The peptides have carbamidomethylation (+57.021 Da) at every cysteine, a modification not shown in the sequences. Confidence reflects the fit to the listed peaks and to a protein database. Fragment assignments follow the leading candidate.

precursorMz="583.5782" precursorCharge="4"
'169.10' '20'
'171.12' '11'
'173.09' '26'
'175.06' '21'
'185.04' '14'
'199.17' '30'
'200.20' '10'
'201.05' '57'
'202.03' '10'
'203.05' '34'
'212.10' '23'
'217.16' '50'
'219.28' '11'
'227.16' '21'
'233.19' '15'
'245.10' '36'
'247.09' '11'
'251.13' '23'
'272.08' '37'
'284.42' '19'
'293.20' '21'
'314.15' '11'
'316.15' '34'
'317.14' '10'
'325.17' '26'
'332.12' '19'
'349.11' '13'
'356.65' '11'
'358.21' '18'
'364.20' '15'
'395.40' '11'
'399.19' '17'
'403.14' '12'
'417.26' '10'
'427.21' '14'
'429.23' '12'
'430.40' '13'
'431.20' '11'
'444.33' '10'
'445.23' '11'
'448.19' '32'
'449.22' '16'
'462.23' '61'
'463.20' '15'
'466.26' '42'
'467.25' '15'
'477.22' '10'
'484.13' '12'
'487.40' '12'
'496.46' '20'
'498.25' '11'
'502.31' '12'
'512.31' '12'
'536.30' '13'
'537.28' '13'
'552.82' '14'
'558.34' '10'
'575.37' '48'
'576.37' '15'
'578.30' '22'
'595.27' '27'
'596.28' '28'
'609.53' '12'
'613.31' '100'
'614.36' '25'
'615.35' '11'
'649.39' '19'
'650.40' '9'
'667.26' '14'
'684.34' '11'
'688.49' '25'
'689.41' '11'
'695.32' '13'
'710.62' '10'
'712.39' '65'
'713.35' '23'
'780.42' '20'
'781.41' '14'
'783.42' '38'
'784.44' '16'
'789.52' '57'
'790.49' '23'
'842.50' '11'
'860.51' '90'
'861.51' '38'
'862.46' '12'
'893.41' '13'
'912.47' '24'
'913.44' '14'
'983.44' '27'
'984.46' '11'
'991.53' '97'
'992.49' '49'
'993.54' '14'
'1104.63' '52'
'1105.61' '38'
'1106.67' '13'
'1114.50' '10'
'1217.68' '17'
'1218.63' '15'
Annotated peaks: y2 = 212.10 | y3 = 325.17 | b6++ = 356.65 | y7++ = 395.40 | y4-NH3 = 445.23 | b4-H2O = 448.19 | y4 = 462.23 | y4 iso1 = 463.20 | b4 = 466.26 | b4 iso1 = 467.25 | y9++ = 496.46 | y10++ = 552.82 | y5 = 575.37 | y5 iso1 = 576.37 | b5-H2O = 595.27 | b5-NH3 = 596.28 | y11++ = 609.53 | b5 = 613.31 | y6 = 688.49 | y6 iso1 = 689.41 | b6-NH3 = 695.32 | y13++ = 710.62 | b6 = 712.39 | b6 iso1 = 713.35 | b7 = 783.42 | b7 iso1 = 784.44 | y7 = 789.52 | y7 iso1 = 790.49 | y8-H2O = 842.50 | y8 = 860.51 | y8 iso1 = 861.51 | b8 = 912.47 | b8 iso1 = 913.44 | b9 = 983.44 | b9 iso1 = 984.46 | y9 = 991.53 | y9 iso1 = 992.49 | y10 = 1104.63 | y10 iso1 = 1105.61 | b10 = 1114.50 | y11 = 1217.68 | y11 iso1 = 1218.63
Call: K[+8.0142]QNSFVAEAMLLMATILHLGK[+8.0142] - firm
Mods: a heavy SILAC label on K1 and a heavy SILAC label on K21 | Formula: C92[13C]12H175N23[15N]4O28S2 | Theoretical neutral mass: 2330.2825 Da | Precursor error: +0.5 ppm | Explained intensity: 56% | Cleavages seen: 16 of 20 | Source protein: Coatomer subunit beta (COPB1, P53618) | Protein positions: 577-597 | Protein's organism: Homo sapiens | Measured neutral mass: 2330.284 Da | Residues whose order the peaks leave open: K1-S4, G20-K21

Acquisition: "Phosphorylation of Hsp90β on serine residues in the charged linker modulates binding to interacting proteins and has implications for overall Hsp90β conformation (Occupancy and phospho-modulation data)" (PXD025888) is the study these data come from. Source species: Homo sapiens. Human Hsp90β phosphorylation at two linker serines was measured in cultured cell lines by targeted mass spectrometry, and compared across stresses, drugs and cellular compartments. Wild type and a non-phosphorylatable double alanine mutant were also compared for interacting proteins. Spectrometer: Orbitrap Fusion. Fragments were measured at unit resolution, so match them within 0.5 m/z.